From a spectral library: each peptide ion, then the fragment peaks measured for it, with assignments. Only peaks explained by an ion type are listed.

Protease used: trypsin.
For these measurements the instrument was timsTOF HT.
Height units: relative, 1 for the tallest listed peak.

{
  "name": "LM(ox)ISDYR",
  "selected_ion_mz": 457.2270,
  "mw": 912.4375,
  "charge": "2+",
  "moz": [261.131, 321.154, 338.182, 392.169, 436.184, 453.212, 463.184, 512.276, 522.230, 540.242, 558.259, 576.272, 635.321, 653.326, 736.363, 782.349, 783.331, 800.360, 913.447],
  "ab": [0.026, 0.017, 0.400, 0.025, 0.013, 0.035, 0.023, 0.053, 0.011, 0.397, 0.010, 0.015, 0.011, 1.000, 0.262, 0.018, 0.024, 0.320, 0.060],
  "annotation": ["b2", "y2-NH3", "y2", "y6-NH3++", "y3-NH3", "y3", "int M(ox)ISD", "b5-CH4SO", "y4-H2O", "y4", "b5-H2O", "b5", "y5-H2O", "y5", "y6-CH4SO", "y6-H2O", "y6-NH3", "y6", "p"]
}
Est. probability: 99%